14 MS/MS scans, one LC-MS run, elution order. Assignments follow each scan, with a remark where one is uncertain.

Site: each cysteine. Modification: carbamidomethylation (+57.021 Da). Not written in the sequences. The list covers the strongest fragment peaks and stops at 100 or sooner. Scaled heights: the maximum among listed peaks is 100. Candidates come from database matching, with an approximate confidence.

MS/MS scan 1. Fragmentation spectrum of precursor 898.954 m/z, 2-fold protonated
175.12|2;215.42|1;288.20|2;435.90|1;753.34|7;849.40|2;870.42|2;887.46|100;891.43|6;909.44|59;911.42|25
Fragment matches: 175.12 is y1 +R; 909.44 is y9; 887.46 is b9; 891.43 is y9-18; 870.42 is b9-17
Candidate: GREAATSTLGGLGFSSER isolated at M+1 [60%]

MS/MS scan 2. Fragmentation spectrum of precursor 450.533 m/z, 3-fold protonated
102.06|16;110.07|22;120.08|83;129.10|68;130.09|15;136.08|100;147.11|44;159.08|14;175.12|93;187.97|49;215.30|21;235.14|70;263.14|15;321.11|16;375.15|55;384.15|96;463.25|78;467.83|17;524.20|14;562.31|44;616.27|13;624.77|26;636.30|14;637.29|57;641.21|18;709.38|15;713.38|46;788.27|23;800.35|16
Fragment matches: 175.12 is y1 +R; 463.25 is y3 +CK; 562.31 is y4 +V; 709.38 is y5 +F; 624.77 is y10(2+); 159.08 is b2 +TG; 375.15 is b4 +ES; 641.21 is b6 +VE[Cation:Ca]; 788.27 is b7 +F; 102.06 is imm(E); 120.08 is imm(F)
Candidate: TGESVEFVCKR with a calcium ion in place of two protons (+37.947 Da) (unlocalised) [90%]

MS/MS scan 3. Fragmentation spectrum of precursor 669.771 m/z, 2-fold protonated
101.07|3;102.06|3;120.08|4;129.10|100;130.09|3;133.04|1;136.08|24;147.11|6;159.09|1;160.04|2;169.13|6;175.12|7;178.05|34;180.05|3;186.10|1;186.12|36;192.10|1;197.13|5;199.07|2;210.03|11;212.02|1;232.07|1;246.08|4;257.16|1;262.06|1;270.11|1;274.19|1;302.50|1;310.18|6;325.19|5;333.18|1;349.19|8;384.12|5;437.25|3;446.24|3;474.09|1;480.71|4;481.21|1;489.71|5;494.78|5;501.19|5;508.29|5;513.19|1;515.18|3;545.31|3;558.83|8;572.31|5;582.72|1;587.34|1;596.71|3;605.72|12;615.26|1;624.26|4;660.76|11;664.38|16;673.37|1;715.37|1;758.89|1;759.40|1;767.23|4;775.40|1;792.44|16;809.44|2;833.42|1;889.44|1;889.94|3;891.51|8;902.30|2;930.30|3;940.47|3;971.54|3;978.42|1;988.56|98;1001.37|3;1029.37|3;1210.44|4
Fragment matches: no ion series assigned
Candidate: no confident match

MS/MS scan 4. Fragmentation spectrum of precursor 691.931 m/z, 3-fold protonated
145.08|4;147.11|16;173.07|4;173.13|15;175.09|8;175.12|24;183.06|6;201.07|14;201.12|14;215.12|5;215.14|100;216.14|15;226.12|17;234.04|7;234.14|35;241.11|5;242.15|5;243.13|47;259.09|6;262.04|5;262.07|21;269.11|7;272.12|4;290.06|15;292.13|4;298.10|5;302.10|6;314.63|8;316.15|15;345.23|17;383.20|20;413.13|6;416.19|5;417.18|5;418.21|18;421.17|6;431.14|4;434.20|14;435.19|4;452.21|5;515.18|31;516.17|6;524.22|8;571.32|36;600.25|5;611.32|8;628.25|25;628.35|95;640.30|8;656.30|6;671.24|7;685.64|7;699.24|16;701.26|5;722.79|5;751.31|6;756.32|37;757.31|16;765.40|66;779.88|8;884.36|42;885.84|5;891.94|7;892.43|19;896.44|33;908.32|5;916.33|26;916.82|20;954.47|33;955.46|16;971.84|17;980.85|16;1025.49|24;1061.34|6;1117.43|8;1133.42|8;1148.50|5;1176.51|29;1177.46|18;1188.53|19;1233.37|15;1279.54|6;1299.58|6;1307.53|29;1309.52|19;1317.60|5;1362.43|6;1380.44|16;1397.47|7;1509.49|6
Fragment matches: 147.11 is y1 +K; 234.14 is y2 +S; 452.21 is y3 +W[Dioxidation]; 656.30 is y5 +GF; 1133.42 is y9; 701.26 is y11(2+) +MH; 916.33 is y15(2+); 980.85 is y16(2+) +E; 243.13 is b2 +IE; 216.14 is y2-18; 434.20 is y3-18; 435.19 is y3-17; 971.84 is y16-18(2+); 215.14 is a2; 302.10 is internal EGD; 431.14 is internal EGDE
Candidate: IEGDEEMHCSDDGFW[Dioxidation]SK [90%]
Chemical formula: C85H120N22O35S2
Theoretical neutral mass: 2072.7728 Da

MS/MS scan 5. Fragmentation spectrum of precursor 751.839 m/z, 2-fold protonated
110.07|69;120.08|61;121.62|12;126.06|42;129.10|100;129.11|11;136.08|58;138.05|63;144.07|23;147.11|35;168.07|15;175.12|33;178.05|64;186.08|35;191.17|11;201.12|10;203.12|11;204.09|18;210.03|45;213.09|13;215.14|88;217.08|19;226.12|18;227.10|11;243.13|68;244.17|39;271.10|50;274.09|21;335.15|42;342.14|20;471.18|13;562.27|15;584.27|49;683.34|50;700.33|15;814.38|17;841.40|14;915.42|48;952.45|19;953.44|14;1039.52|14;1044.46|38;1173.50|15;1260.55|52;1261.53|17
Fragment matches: 271.10 is y2 +HD; 342.14 is y3 +A; 471.18 is y4 +E; 584.27 is y5 +L; 683.34 is y6 +V; 814.38 is y7 +M; 915.42 is y8 +T; 1044.46 is y9 +E; 1173.50 is y10 +E; 1260.55 is y11 +S; 243.13 is b2 +LE; 215.14 is a2; 110.07 is imm(H)
Candidate: LESEETMVLEAHD [99%]
Chemical formula: C62H99N15O26S
Theoretical neutral mass: 1501.6606 Da
Termini: one end was not made by the enzyme

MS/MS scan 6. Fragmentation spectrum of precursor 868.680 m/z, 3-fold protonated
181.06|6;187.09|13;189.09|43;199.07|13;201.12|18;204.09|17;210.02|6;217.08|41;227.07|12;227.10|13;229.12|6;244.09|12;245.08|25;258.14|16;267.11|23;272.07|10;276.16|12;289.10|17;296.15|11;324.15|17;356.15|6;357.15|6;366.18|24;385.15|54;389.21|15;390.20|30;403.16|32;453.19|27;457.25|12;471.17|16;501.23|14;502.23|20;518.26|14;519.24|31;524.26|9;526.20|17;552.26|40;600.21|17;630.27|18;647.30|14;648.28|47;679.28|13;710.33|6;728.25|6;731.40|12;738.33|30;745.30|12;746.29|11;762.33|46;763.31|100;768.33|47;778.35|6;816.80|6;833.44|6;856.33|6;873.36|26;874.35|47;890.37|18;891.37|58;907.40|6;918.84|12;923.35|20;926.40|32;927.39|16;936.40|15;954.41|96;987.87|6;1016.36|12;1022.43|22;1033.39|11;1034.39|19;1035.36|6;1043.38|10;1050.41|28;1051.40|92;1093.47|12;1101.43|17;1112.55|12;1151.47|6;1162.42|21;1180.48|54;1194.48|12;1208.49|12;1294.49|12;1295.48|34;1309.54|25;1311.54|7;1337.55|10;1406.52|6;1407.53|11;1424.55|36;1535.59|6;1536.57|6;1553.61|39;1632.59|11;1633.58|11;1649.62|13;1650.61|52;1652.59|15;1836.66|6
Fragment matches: 276.16 is y2 +Q[Deamidated]K; 390.20 is y3 +N; 519.24 is y4 +E; 648.28 is y5 +E; 763.31 is y6 +D; 891.37 is y7 +Q; 1051.40 is y8 +C; 526.20 is y8(2+); 1295.48 is y10 +DE; 1650.61 is y13 +PEE; 1836.66 is y14 +W; 918.84 is y14(2+); 1101.43 is y17(2+) +VEH; 1194.48 is y18(2+) +W; 217.08 is b2 +DT; 403.16 is b3 +W; 502.23 is b4 +V; 768.33 is b6 +EH; 954.41 is b7 +W; 1309.54 is b10 +PEE; 1553.61 is b12 +DE; 1043.38 is b16(2+); 258.14 is y2-18; 187.09 is y3-17(2+); 501.23 is y4-18; 630.27 is y5-18; 745.30 is y6-18; 746.29 is y6-17; 873.36 is y7-18; 874.35 is y7-17; 1033.39 is y8-18; 1034.39 is y8-17; 1162.42 is y9-18; 1406.52 is y11-18; 1632.59 is y13-18; 1633.58 is y13-17; 816.80 is y13-18(2+); 199.07 is b2-18; 385.15 is b3-18; 936.40 is b7-18; 1535.59 is b12-18; 189.09 is a2; 201.12 is internal VE-28; 227.07 is internal ED-18; 227.10 is internal PE; 229.12 is internal VE; 244.09 is internal QD; 245.08 is internal ED; 267.11 is internal EH; 289.10 is internal CQ; 296.15 is internal HW-28; 324.15 is internal HW; 356.15 is internal PEE; 366.18 is internal VEH; 453.19 is internal EHW; 471.17 is internal PEED; 552.26 is internal WVEH
Candidate: DTWVEHWPEEDECQDEENQ[Deamidated]K [95%]
Chemical formula: C109H150N28O45S
Theoretical neutral mass: 2603.0031 Da

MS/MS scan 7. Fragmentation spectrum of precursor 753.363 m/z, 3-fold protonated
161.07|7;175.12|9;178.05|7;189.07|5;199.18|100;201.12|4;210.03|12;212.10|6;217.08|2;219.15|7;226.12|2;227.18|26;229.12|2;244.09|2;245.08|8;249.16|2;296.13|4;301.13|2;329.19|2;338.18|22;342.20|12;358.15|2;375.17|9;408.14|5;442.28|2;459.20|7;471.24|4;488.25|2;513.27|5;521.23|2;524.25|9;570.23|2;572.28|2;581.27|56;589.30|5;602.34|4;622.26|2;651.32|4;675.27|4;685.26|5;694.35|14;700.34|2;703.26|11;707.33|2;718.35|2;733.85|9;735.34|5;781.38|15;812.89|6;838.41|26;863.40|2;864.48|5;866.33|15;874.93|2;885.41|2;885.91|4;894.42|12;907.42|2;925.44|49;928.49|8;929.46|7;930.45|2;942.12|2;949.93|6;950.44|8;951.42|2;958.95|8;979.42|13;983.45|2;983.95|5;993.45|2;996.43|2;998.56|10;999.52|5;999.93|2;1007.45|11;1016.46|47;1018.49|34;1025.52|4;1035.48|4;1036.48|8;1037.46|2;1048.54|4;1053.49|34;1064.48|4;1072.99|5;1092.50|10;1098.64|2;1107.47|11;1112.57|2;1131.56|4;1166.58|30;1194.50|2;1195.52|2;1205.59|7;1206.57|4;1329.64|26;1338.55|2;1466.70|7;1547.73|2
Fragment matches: 175.12 is y1 +R; 338.18 is y2 +Y; 524.25 is y4 +GE; 581.27 is y5 +G; 694.35 is y6 +L; 781.38 is y7 +S; 838.41 is y8 +G; 925.44 is y9 +S; 1053.49 is y10 +Q; 1166.58 is y11 +L; 1329.64 is y12 +Y; 1466.70 is y13 +H; 733.85 is y13(2+); 812.89 is y15(2+) +GT; 894.42 is y16(2+) +Y; 958.95 is y17(2+) +Q[Deamidated]; 1016.46 is y18(2+) +D; 1072.99 is y19(2+) +I; 227.18 is b2 +LI; 342.20 is b3 +D; 1092.50 is b9; 1205.59 is b10 +L; 907.42 is y9-18; 1035.48 is y10-18; 885.41 is y16-18(2+); 885.91 is y16-17(2+); 949.93 is y17-18(2+); 1007.45 is y18-18(2+); 1064.48 is y19-17(2+); 199.18 is a2; 201.12 is internal SL; 217.08 is internal DQ[Deamidated]-28; 229.12 is internal ID; 244.09 is internal GGE; 245.08 is internal DQ[Deamidated]; 296.13 is internal GTH; 301.13 is internal HY; 408.14 is internal DQ[Deamidated]Y; 459.20 is internal YGTH; 521.23 is internal IDQ[Deamidated]Y; 950.44 is y17-18(2+) isotope
Candidate: LIDQ[Deamidated]YGTHYLQSGSLGGEYR [99%]
Chemical formula: C100H148N26O34
Theoretical neutral mass: 2257.0651 Da

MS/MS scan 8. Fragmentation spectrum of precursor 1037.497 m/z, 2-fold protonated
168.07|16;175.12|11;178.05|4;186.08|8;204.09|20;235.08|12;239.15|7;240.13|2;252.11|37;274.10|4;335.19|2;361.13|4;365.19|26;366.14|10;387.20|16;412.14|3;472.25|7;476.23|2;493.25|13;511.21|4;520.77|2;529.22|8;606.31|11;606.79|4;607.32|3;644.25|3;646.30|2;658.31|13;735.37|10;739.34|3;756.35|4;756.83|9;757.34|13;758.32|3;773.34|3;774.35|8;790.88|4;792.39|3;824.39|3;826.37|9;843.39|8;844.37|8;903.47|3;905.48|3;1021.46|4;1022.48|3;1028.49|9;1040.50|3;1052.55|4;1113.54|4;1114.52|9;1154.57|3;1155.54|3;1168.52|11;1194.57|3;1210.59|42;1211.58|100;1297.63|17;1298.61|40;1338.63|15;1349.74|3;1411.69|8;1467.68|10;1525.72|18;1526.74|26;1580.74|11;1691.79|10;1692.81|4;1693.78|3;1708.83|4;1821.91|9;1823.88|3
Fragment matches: 335.19 is y3 +TSK; 472.25 is y4 +H; 658.31 is y6 +GE; 773.34 is y7 +N[Deamidated]; 1021.46 is y9 +FT; 1168.52 is y10 +F; 1338.63 is y12 +GL; 1467.68 is y13 +E; 1580.74 is y14 +L; 790.88 is y14(2+); 1708.83 is y15 +Q; 1821.91 is y16 +L; 252.11 is b2 +NH; 365.19 is b3 +L; 493.25 is b4 +Q; 735.37 is b6 +LE; 792.39 is b7 +G; 905.48 is b8 +L; 1052.55 is b9 +F; 1691.79 is y15-17; 235.08 is b2-17; 476.23 is b4-17; 1028.49 is precursor-17(2+)
Candidate: NHLQLEGLFFTN[Deamidated]GEHTSK isolated at M+1 [90%]
Chemical formula: C92H137N25O30
Theoretical neutral mass: 2071.9963 Da

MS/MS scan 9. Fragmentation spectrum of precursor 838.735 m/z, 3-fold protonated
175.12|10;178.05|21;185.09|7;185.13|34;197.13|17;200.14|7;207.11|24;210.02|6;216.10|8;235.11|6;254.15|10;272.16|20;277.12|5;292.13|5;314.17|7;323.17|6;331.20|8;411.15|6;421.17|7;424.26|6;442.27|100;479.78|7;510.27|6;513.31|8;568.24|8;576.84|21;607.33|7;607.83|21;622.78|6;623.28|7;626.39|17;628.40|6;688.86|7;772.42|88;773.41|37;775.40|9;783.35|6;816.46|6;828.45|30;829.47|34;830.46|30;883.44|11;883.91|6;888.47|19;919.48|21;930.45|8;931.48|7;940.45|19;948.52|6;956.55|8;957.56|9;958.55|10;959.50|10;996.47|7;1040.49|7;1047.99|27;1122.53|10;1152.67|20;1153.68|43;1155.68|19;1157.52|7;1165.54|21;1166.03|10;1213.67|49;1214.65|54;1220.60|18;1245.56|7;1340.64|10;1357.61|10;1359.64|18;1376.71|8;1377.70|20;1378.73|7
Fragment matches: 442.27 is y4; 816.46 is y7 +FVQ; 931.48 is y8 +D; 1213.67 is y11 +PGK; 607.33 is y11(2+); 1376.71 is y12 +Y; 688.86 is y12(2+); 940.45 is y16(2+); 1047.99 is y18(2+) +SQ; 185.13 is b2 +IA; 272.16 is b3 +S; 424.26 is y4-18; 254.15 is b3-18; 783.35 is b14-17(2+); 323.17 is internal QPP; 607.83 is y11(2+) isotope; 1377.70 is y12 isotope
Candidate: IASFSQN[Deamidated]CDIYPGKDFVQPPTK isolated at M+1 [70%] / IASFSQ[Deamidated]N[Deamidated]CDIYPGKDFVQPPTK [10%]

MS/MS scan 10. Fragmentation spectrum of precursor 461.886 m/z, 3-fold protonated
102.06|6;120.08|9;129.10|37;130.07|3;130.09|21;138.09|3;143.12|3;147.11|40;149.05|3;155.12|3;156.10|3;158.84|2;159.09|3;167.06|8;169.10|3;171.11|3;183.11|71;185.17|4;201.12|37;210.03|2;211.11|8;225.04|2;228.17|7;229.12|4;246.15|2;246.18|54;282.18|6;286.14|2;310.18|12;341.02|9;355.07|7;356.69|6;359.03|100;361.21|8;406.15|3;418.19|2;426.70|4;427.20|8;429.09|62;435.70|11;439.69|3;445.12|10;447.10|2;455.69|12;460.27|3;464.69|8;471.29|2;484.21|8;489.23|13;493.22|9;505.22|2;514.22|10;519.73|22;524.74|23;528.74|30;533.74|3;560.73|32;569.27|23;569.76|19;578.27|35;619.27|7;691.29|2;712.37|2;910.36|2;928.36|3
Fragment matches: 147.11 is y1 +K; 246.18 is y2 +V; 361.21 is y3 +D; 460.27 is y4 +V; 493.22 is y8(2+); 528.74 is y9(2+) +A; 578.27 is y10(2+) +V; 229.12 is b2 +EV; 129.10 is y1-18; 130.09 is y1-17; 228.17 is y2-18; 484.21 is y8-18(2+); 519.73 is y9-18(2+); 569.27 is y10-18(2+); 569.76 is y10-17(2+); 211.11 is b2-18; 310.18 is b3-18; 102.06 is a1; 201.12 is a2; 159.09 is imm(W)
Candidate: EVVADSVWVDVK + a calcium ion in place of two protons (+37.947 Da) (site open) [90%]

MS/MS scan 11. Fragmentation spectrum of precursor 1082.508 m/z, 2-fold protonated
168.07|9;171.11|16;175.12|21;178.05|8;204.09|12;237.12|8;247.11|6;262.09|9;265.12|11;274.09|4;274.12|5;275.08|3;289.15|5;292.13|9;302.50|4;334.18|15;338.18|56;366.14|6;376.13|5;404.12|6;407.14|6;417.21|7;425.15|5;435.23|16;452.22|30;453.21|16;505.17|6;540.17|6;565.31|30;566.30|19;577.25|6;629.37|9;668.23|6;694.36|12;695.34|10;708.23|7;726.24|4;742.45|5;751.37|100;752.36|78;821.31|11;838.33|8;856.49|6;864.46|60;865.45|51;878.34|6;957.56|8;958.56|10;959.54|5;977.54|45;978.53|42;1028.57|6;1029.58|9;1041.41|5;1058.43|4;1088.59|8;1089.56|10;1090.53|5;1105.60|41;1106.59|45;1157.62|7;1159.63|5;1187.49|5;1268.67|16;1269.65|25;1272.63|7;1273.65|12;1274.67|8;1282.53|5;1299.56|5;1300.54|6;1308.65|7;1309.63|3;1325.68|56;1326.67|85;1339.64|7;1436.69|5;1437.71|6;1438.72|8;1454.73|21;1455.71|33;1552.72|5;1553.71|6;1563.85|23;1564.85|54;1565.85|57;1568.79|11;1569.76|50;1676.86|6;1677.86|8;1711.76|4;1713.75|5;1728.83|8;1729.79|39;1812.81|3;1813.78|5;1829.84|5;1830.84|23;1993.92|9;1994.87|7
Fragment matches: 175.12 is y1 +R; 338.18 is y2 +Y; 452.22 is y3 +N; 565.31 is y4 +I; 694.36 is y5 +E; 751.37 is y6 +G; 864.46 is y7 +L; 977.54 is y8 +L; 1106.59 is y9 +Q[Deamidated]; 1269.65 is y10 +Y; 1326.67 is y11 +G; 1455.71 is y12 +E; 1569.76 is y13 +N; 1729.79 is y14 +C; 1830.84 is y15 +T; 1993.92 is y16 +Y; 171.11 is b2 +AV; 334.18 is b3 +Y; 435.23 is b4 +T; 838.33 is b7 +CNE; 1058.43 is b9 +GY; 1300.54 is b11 +Q[Deamidated]L; 959.54 is y8-18; 1088.59 is y9-18; 1089.56 is y9-17; 1308.65 is y11-18; 1309.63 is y11-17; 1437.71 is y12-18; 1552.72 is y13-17; 1711.76 is y14-18; 1812.81 is y15-18; 1813.78 is y15-17; 417.21 is b4-18; 577.25 is b5-18; 821.31 is b7-17; 878.34 is b8-17; 1041.41 is b9-17; 1282.53 is b11-18; 237.12 is internal YT-28; 247.11 is internal YT-18; 262.09 is internal TC; 265.12 is internal YT; 275.08 is internal CN; 376.13 is internal TCN; 404.12 is internal CNE; 407.14 is internal YTC-18; 425.15 is internal YTC; 505.17 is internal TCNE; 1438.72 is y12-18 isotope; 1553.71 is y13-17 isotope
Candidate: AVYTCNEGYQ[Deamidated]LLGEINYR [75%] / AVYTCNEGYQLLGEIN[Deamidated]YR [15%]

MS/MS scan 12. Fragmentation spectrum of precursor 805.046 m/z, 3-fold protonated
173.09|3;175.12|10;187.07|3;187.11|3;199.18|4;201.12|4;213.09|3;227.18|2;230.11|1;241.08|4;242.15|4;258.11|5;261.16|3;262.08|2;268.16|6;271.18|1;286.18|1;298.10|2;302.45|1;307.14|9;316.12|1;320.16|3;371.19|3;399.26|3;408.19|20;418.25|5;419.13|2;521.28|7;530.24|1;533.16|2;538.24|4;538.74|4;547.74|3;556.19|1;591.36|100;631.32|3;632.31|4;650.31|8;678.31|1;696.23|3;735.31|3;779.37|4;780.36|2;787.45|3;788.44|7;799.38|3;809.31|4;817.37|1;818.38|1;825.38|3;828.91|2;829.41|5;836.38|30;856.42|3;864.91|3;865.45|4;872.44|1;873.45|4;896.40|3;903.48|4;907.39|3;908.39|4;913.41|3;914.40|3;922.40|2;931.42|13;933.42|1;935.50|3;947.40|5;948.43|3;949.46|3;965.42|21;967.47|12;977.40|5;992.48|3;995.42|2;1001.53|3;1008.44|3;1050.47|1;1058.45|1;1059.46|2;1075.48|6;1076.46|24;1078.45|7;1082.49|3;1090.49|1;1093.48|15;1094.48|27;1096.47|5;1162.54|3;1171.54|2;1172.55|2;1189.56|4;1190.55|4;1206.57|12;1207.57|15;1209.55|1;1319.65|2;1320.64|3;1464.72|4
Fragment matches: 307.14 is y2 +CK; 408.19 is y3 +T; 521.28 is y4 +I; 650.31 is y5 +E; 779.37 is y6 +E; 836.38 is y7 +G; 965.42 is y8 +E; 1093.48 is y9 +Q; 1206.57 is y10 +I; 1319.65 is y11 +L; 187.11 is b2 +VS; 286.18 is b3 +V; 399.26 is b4 +L; 817.37 is b7 +CQ[Deamidated]E; 931.42 is b8 +N; 1094.48 is b9 +Y; 1207.57 is b10 +L; 1320.64 is b11 +I; 632.31 is y5-18; 1075.48 is y9-18; 538.24 is y9-18(2+); 268.16 is b3-18; 913.41 is b8-18; 914.40 is b8-17; 1076.46 is b9-18; 1189.56 is b10-18; 1190.55 is b10-17; 799.38 is precursor-17(3+); 187.07 is internal EG; 199.18 is internal LI-28; 227.18 is internal LI; 230.11 is internal QE-28; 242.15 is internal IQ; 258.11 is internal QE; 262.08 is internal TC; 298.10 is internal EGE-18; 316.12 is internal EGE; 371.19 is internal IQE; 533.16 is internal CQ[Deamidated]EN; 538.74 is y9-18(2+) isotope
Candidate: VSVLCQ[Deamidated]ENYLIQEGEEITCK [65%] / VSVLCQEN[Deamidated]YLIQEGEEITCK [30%]

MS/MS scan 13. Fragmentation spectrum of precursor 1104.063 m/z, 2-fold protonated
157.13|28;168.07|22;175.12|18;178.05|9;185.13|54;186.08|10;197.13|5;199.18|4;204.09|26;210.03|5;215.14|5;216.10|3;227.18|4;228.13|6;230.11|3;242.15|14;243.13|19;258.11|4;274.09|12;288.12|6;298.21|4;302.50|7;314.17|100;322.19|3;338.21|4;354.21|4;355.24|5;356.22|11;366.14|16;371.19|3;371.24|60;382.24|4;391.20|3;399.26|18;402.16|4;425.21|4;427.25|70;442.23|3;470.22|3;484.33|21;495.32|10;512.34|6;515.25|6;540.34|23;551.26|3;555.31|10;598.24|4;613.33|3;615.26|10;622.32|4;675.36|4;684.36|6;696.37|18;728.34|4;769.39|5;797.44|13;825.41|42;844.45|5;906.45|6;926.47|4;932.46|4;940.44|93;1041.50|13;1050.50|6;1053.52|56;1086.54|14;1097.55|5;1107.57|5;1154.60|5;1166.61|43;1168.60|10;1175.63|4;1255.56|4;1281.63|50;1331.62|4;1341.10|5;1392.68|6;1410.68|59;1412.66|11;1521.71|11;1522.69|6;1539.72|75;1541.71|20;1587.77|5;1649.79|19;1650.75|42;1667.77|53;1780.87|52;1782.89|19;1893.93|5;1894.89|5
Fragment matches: 175.12 is y1 +R; 371.24 is y3 +PV; 484.33 is y4 +I; 696.37 is y6 +D[Dehydrated]D; 825.41 is y7 +E; 940.44 is y8 +D; 1053.52 is y9 +I; 1166.61 is y10 +L; 1281.63 is y11 +D; 1410.68 is y12 +E; 1539.72 is y13 +E; 1667.77 is y14 +Q; 1780.87 is y15 +L; 1893.93 is y16 +I; 185.13 is b2 +AL; 314.17 is b3 +E; 427.25 is b4 +I; 540.34 is b5 +L; 797.44 is b7 +QE; 926.47 is b8 +E; 1041.50 is b9 +D; 1154.60 is b10 +L; 354.21 is y3-17; 1392.68 is y12-18; 1521.71 is y13-18; 1522.69 is y13-17; 1650.75 is y14-17; 157.13 is a2; 399.26 is a4; 512.34 is a5; 197.13 is internal PV; 199.18 is internal IL-28; 215.14 is internal LE-28; 227.18 is internal IL; 230.11 is internal QE-28; 242.15 is internal LQ; 243.13 is internal LE; 258.11 is internal QE; 338.21 is internal LEI-18; 355.24 is internal ILQ; 356.22 is internal LEI; 371.19 is internal LQE
Candidate: ALEILQEEDLIDED[Dehydrated]DIPVR [45%] / ALEILQEEDLIDEDD[Dehydrated]IPVR [45%]

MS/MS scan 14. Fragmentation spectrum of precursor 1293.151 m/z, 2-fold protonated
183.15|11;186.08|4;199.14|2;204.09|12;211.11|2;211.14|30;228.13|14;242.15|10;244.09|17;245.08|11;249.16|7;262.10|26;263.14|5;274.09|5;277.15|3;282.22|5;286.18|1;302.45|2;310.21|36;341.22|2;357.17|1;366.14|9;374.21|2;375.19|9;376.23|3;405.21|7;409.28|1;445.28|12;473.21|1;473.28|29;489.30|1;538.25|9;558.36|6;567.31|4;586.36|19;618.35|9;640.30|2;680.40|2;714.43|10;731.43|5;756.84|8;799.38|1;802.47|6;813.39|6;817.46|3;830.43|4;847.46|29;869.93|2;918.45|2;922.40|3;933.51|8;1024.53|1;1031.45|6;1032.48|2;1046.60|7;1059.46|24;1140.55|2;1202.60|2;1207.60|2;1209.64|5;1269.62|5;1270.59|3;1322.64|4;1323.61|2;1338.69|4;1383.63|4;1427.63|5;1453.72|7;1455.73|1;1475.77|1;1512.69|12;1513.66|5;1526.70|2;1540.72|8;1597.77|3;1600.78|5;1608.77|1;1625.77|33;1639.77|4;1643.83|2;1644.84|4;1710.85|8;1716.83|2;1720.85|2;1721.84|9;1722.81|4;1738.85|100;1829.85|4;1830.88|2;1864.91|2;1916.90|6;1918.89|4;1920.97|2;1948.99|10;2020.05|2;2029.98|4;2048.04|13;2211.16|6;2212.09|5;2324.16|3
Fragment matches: 262.10 is y2 +QD; 375.19 is y3 +I; 538.25 is y4 +Y; 847.46 is y7 +PLV; 199.14 is b2 +VV; 286.18 is b3 +S; 922.40 is b8; 1059.46 is b9 +H; 1269.62 is b11 +PL; 1383.63 is b12 +N; 1512.69 is b13 +E; 756.84 is b13(2+); 1625.77 is b14 +L; 813.39 is b14(2+); 1738.85 is b15 +I; 869.93 is b15(2+); 918.45 is b16(2+) +P; 1948.99 is b17 +L; 2048.04 is b18 +V; 1024.53 is b18(2+); 244.09 is y2-18; 245.08 is y2-17; 357.17 is y3-18; 830.43 is y7-17; 1720.85 is b15-18; 1721.84 is b15-17; 1597.77 is a14; 1710.85 is a15; 183.15 is internal PL-28; 211.14 is internal PL; 228.13 is internal LN; 242.15 is internal IQ; 249.16 is internal YI-28; 263.14 is internal VY; 277.15 is internal YI; 310.21 is internal PLV; 376.23 is internal LVY; 405.21 is internal YIQ; 473.28 is internal PLVY; 489.30 is internal LVYI; 567.31 is internal PLNEL; 586.36 is internal PLVYI; 680.40 is internal PLNELI
Candidate: VVSMDENFHPLNELIPLVYIQD [99%]
Chemical formula: C118H181N27O36S
Theoretical neutral mass: 2584.2883 Da
Termini: one end was not made by the enzyme

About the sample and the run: Derived from Homo sapiens. Recorded for this sample: material: depleted plasma; treatment: adalimumab; clinical group: axial spondyloarthritis, non-responder. The protein sample was treated with trypsin for digestion. Acquired on Q Exactive HF.